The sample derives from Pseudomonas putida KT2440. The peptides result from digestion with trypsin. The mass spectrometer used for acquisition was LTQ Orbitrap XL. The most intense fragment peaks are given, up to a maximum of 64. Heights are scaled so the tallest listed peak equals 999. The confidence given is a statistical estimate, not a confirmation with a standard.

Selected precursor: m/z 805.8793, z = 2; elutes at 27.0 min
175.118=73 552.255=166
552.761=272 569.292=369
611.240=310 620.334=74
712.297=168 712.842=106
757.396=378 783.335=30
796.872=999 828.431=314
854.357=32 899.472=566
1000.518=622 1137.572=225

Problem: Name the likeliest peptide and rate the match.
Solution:
#1 GESAEHTAAHTTATAR (very strong, 99%)

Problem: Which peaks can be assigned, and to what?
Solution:
175.118 y1
620.334 y6
757.396 y7
828.431 y8
899.472 y9
1000.518 y10
1137.572 y11
569.292 y11²⁺
712.842 y14²⁺
611.240 b6
712.297 b7
783.335 b8
854.357 b9
796.872 p-H2O²⁺

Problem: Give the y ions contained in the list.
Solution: y1, y6, y7, y8, y9, y10, y11 and y14.

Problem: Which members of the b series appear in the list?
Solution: b6, b7, b8 and b9.

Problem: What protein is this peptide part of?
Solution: Mg-dependent cytoplasmic DNase / RNase (tatD, Q88KH9), residues 244 to 259.

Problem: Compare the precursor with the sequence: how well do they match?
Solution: The theoretical m/z is 805.8795, which gives an error of -0.3 ppm.